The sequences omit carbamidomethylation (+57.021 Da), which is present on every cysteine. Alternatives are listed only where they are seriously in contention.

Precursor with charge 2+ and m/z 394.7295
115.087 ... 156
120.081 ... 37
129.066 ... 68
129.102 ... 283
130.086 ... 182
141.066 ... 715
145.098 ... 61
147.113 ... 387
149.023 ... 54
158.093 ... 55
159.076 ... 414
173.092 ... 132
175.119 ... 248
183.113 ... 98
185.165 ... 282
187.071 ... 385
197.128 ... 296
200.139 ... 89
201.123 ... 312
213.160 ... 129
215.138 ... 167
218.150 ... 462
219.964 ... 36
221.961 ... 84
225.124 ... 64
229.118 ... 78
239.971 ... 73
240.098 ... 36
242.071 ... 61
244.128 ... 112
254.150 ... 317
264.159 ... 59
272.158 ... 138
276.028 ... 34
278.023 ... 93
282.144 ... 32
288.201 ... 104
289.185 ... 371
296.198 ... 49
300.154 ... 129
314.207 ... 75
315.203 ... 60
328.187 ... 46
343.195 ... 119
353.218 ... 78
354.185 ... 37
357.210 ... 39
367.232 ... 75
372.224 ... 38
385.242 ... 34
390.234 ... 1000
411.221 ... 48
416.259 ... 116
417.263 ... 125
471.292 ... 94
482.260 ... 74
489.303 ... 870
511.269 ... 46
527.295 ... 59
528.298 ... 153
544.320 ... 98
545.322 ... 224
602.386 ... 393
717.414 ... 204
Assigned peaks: 147.113 [y1], 218.150 [y2], 289.185 [y3], 390.234 [y4], 489.303 [y5], 602.386 [y6], 717.414 [y7], 187.071 [b2], 300.154 [b3], 129.102 [y1-H2O], 130.086 [y1-NH3], 200.139 [y2-H2O], 201.123 [y2-NH3], 372.224 [y4-H2O], 471.292 [y5-H2O], 282.144 [b3-H2O], 482.260 [b5-H2O], 159.076 [a2], 272.158 [a3], 145.098 [internal-TA-CO], 173.092 [internal-TA], 185.165 [internal-IV-CO], 213.160 [internal-IV], 229.118 [internal-DI], 244.128 [internal-TAA], 296.198 [internal-IVT-H2O], 314.207 [internal-IVT], 328.187 [internal-DIV], 343.195 [internal-VTAA], 385.242 [internal-IVTA]
Peptide: ADIVTAAK (near certain)
Elemental formula: C34H61N9O12
Monoisotopic mass: 787.4440 Da
Precursor mass error: +0.6 ppm
Matched intensity: 63%
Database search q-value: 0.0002
Measured neutral mass: 787.444 Da

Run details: Proteolytic enzyme: trypsin. Data were collected with HCD fragmentation on Q Exactive.